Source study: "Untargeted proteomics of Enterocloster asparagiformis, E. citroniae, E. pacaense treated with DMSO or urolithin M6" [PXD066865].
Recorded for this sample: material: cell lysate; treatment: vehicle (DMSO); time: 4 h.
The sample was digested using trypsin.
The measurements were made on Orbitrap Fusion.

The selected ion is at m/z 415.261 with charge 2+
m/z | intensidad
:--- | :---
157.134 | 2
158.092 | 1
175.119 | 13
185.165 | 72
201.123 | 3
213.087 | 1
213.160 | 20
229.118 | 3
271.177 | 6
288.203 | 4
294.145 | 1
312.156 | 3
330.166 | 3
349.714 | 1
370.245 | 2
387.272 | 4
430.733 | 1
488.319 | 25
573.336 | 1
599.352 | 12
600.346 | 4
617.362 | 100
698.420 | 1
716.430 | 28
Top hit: IVETVLR (secure)
PTMs: none | Matched intensity: 97% | Bond coverage: 6 of 6 | Order not shown by the fragments: none
Peak labels: 158.092 y1-NH3+, 175.119 y1+, 185.165 a2+, 201.123 int(TV), 213.160 b2+, 229.118 int(VE), 271.177 y2-NH3+, 288.203 y2+, 312.156 int(VET-H2O), 330.166 int(VET), 349.714 y6-H2O++, 370.245 y3-NH3+, 387.272 y3+, 488.319 y4+, 599.352 y5-H2O+, 617.362 y5+, 698.420 y6-H2O+, 716.430 y6+